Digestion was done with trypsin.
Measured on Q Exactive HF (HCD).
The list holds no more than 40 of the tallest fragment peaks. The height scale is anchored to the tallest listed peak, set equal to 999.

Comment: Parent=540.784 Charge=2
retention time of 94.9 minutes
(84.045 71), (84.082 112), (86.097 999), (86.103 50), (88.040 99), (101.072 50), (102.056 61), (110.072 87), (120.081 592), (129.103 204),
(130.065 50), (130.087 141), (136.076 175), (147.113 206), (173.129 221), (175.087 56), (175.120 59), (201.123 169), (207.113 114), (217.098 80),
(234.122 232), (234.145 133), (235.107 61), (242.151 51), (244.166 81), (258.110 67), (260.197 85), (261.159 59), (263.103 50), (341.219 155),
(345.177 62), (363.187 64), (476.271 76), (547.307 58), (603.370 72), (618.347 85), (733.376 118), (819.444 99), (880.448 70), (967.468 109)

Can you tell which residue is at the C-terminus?
Lysine [K].

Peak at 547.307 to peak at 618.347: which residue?
The spacing of 71.040 matches alanine (A), whose residue mass is 71.037.

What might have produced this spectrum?
1. LSFDAALESK: very strong, 99%

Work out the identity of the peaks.
86.097 (immonium L/I), 120.081 (immonium F), 173.129 (a2), 147.113 (y1), 129.103 (y1-18), 201.123 (b2), 130.087 (y1-17), 234.145 (y2), 733.376 (y7), 207.113 (SF-28 internal), 84.082 (immonium K-17), 967.468 (y9), 88.040 (immonium D), 618.347 (y6), 217.098 (SF-18 internal), 476.271 (y4), 84.045 (immonium E-18), 880.448 (y8), 258.110 (DAA internal), 363.187 (y3), 345.177 (y3-18), 102.056 (immonium E), 235.107 (SF internal), 547.307 (y5), 263.103 (FD internal)

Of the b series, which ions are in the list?
b2.

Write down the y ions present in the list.
y1, y2, y3, y4, y5, y6, y7, y8 and y9.

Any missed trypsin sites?
The peptide contains none.